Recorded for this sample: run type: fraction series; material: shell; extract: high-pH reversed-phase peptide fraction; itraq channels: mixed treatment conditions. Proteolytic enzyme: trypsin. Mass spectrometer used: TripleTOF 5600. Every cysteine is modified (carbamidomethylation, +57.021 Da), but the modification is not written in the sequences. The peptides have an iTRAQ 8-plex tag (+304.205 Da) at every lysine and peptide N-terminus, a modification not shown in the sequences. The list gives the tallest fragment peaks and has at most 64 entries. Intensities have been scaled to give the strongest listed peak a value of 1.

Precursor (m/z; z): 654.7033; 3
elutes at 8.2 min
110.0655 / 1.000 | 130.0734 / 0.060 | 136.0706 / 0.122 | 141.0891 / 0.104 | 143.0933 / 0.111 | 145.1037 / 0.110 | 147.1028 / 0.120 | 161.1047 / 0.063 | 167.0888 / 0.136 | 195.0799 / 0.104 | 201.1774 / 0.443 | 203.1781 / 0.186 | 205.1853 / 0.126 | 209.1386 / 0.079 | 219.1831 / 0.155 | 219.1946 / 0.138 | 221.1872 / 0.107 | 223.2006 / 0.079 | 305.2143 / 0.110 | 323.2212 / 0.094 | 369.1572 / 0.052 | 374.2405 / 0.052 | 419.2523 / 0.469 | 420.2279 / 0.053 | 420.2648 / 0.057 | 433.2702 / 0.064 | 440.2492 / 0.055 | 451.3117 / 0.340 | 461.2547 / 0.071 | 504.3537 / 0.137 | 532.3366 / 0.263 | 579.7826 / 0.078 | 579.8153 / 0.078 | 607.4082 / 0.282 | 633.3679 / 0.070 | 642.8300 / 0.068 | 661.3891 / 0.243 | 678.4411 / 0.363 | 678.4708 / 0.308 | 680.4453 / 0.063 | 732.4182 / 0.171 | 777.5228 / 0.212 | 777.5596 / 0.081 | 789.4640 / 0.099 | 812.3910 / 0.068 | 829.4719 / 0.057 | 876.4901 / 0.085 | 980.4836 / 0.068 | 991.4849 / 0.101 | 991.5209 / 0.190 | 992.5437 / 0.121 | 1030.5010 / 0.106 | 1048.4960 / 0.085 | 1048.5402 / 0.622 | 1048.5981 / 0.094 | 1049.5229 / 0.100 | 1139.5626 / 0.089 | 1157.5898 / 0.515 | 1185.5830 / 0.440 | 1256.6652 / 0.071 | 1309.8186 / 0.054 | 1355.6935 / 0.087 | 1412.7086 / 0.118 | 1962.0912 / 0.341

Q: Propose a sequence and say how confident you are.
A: NLEAGSDGHVAGVK, almost certain

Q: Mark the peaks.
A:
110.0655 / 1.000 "unassigned" | 130.0734 / 0.060 "unassigned" | 136.0706 / 0.122 "unassigned" | 141.0891 / 0.104 "unassigned" | 143.0933 / 0.111 "unassigned" | 145.1037 / 0.110 "unassigned" | 147.1028 / 0.120 "unassigned" | 161.1047 / 0.063 "unassigned" | 167.0888 / 0.136 "unassigned" | 195.0799 / 0.104 "unassigned" | 201.1774 / 0.443 "unassigned" | 203.1781 / 0.186 "unassigned" | 205.1853 / 0.126 "unassigned" | 209.1386 / 0.079 "unassigned" | 219.1831 / 0.155 "unassigned" | 219.1946 / 0.138 "unassigned" | 221.1872 / 0.107 "unassigned" | 223.2006 / 0.079 "unassigned" | 305.2143 / 0.110 "tag ion" | 323.2212 / 0.094 "unassigned" | 369.1572 / 0.052 "unassigned" | 374.2405 / 0.052 "unassigned" | 419.2523 / 0.469 "b1" | 420.2279 / 0.053 "unassigned" | 420.2648 / 0.057 "unassigned" | 433.2702 / 0.064 "unassigned" | 440.2492 / 0.055 "unassigned" | 451.3117 / 0.340 "y1" | 461.2547 / 0.071 "unassigned" | 504.3537 / 0.137 "a2" | 532.3366 / 0.263 "b2" | 579.7826 / 0.078 "unassigned" | 579.8153 / 0.078 "unassigned" | 607.4082 / 0.282 "y3" | 633.3679 / 0.070 "unassigned" | 642.8300 / 0.068 "b10(2+)" | 661.3891 / 0.243 "b3" | 678.4411 / 0.363 "y4" | 678.4708 / 0.308 "unassigned" | 680.4453 / 0.063 "unassigned" | 732.4182 / 0.171 "b4" | 777.5228 / 0.212 "y5" | 777.5596 / 0.081 "unassigned" | 789.4640 / 0.099 "unassigned" | 812.3910 / 0.068 "unassigned" | 829.4719 / 0.057 "unassigned" | 876.4901 / 0.085 "b6" | 980.4836 / 0.068 "unassigned" | 991.4849 / 0.101 "b7" | 991.5209 / 0.190 "unassigned" | 992.5437 / 0.121 "unassigned" | 1030.5010 / 0.106 "b8-H2O" | 1048.4960 / 0.085 "unassigned" | 1048.5402 / 0.622 "b8" | 1048.5981 / 0.094 "unassigned" | 1049.5229 / 0.100 "unassigned" | 1139.5626 / 0.089 "unassigned" | 1157.5898 / 0.515 "a9" | 1185.5830 / 0.440 "b9" | 1256.6652 / 0.071 "unassigned" | 1309.8186 / 0.054 "unassigned" | 1355.6935 / 0.087 "b11" | 1412.7086 / 0.118 "b12" | 1962.0912 / 0.341 "p"

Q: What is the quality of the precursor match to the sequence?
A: The computed m/z is 654.7003; the error is therefore +4.5 ppm.

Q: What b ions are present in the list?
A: b1, b2, b3, b4, b6, b7, b8, b9, b10, b11 and b12.

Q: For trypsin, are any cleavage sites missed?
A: Missed cleavages: none.

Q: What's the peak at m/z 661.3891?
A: The m/z 661.3891 peak is b3, meaning the first 3 residues (NLE), charge 1+.